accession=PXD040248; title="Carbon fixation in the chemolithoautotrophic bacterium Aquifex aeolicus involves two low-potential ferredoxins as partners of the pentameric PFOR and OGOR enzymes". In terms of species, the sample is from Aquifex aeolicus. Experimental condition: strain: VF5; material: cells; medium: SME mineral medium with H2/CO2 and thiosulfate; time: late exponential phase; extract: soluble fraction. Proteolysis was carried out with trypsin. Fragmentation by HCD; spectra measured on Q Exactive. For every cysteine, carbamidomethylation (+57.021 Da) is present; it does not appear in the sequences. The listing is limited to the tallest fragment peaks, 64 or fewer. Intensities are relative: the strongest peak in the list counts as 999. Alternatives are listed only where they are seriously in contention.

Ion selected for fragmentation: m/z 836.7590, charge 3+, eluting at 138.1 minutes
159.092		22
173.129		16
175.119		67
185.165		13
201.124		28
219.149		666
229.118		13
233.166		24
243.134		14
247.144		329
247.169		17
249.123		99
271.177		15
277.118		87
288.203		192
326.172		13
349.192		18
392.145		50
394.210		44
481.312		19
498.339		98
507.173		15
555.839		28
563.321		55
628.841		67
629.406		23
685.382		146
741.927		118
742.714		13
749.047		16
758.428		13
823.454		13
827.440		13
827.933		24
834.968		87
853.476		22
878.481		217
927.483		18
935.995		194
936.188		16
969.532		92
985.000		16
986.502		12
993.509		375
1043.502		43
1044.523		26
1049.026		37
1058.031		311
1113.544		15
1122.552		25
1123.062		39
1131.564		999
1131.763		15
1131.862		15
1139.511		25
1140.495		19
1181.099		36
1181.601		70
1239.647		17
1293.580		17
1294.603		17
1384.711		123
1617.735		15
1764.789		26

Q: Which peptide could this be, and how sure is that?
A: FVFEDDSWLLMRPSGTEPLIR, 0.99

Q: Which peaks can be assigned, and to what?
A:
m/z 159.092: imm. W
m/z 175.119: y1
m/z 219.149: a2
m/z 247.144: b2
m/z 249.123: internal FE-28
m/z 271.177: y2-17
m/z 277.118: internal FE
m/z 288.203: y2
m/z 392.145: internal FED
m/z 394.210: b3
m/z 481.312: y4-17
m/z 498.339: y4
m/z 507.173: internal FEDD
m/z 563.321: y10(2+)
m/z 628.841: y11(2+)
m/z 685.382: y12(2+)
m/z 741.927: y13(2+)
m/z 834.968: y14(2+)
m/z 878.481: y15(2+)
m/z 927.483: y16-17(2+)
m/z 935.995: y16(2+)
m/z 969.532: y9
m/z 985.000: y17-17(2+)
m/z 993.509: y17(2+)
m/z 1049.026: y18-18(2+)
m/z 1058.031: y18(2+)
m/z 1122.552: y19-18(2+)
m/z 1123.062: y19-18(2+) isotope
m/z 1131.564: y19(2+)
m/z 1139.511: b9
m/z 1181.099: y20(2+)
m/z 1181.601: y20(2+) isotope
m/z 1239.647: y11-17